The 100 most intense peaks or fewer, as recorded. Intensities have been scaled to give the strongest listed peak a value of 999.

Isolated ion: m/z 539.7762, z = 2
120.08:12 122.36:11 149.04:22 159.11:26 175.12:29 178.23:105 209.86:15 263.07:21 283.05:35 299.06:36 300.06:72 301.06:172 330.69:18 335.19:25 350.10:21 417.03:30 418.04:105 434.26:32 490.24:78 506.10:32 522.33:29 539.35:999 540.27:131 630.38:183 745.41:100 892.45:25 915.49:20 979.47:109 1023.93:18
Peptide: VSM[Oxidation]DPVVSTK, 99%
PTMs: oxidation on M3
Explained intensity: 25%
Backbone bonds with an ion: 6 of 9
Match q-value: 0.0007
Source protein: Activator of 90 kDa heat shock protein ATPase homolog 1 (LOC113505311, A0A7E5WT38)
Location: 191-200
Measured neutral mass: 1077.538 Da
Order not fixed by the main ion series: P5-V6, S8-K10
Annotated peaks: 159.11 (a2), 263.07 (int(M[Oxidation]D)), 335.19 (y3), 350.10 (int(SM[Oxidation]D)), 434.26 (y4), 490.24 (y9^2+), 630.38 (y6), 745.41 (y7), 892.45 (y8), 979.47 (y9)

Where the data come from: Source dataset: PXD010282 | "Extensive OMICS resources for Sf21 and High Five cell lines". The study's record names Spodoptera frugiperda and Trichoplusia ni. Sample conditions: strain: High Five; material: cells; extract: tryptic peptides, high pH reversed-phase prefractionated; method: MaxQuant Andromeda peak list, HCD FTMS. The digestion used trypsin. Processing: isotope clusters collapsed and converted to charge 1; other peaks left as measured.